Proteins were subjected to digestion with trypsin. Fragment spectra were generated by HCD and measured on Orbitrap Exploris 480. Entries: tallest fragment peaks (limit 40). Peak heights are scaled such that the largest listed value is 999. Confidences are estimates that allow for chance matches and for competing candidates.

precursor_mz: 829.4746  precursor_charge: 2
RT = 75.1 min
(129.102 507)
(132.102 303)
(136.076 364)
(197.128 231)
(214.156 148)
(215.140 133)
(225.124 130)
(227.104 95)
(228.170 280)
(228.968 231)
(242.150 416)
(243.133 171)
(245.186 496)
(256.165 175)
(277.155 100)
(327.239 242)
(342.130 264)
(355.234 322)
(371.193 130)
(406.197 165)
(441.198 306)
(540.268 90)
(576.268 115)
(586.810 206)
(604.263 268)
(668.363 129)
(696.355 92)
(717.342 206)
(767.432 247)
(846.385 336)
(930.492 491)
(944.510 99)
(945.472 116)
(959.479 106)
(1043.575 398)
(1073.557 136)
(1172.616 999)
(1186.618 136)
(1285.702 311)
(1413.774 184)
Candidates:
#1 VKVPEDVYIEIQLI	99%
Modifications: none; Molecular formula: C78H128N16O23; Explained intensity: 78%; Bonds covered: 10 of 13; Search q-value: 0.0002; Observed mass: 1656.935 Da; Order not fixed by the main ion series: V1-K2, P4-D6
Labelled peaks:
(129.102 507) = ?
(132.102 303) = y1
(136.076 364) = imm Y
(197.128 231) = internal-VP
(214.156 148) = internal-IQ-CO
(215.140 133) = internal-IE-CO
(225.124 130) = internal-IE-H2O
(227.104 95) = internal-PE
(228.170 280) = b2
(228.968 231) = ?
(242.150 416) = internal-IQ
(243.133 171) = internal-IE
(245.186 496) = y2
(256.165 175) = ?
(277.155 100) = internal-YI
(327.239 242) = b3
(342.130 264) = internal-PED
(355.234 322) = y3-H2O
(371.193 130) = internal-EIQ
(406.197 165) = internal-YIE
(441.198 306) = internal-VPED
(540.268 90) = ?
(576.268 115) = ?
(586.810 206) = b10^2+
(604.263 268) = internal-PEDVY
(668.363 129) = b6
(696.355 92) = ?
(717.342 206) = internal-PEDVYI
(767.432 247) = b7
(846.385 336) = ?
(930.492 491) = b8
(944.510 99) = ?
(945.472 116) = ?
(959.479 106) = ?
(1043.575 398) = b9
(1073.557 136) = ?
(1172.616 999) = b10
(1186.618 136) = ?
(1285.702 311) = b11
(1413.774 184) = b12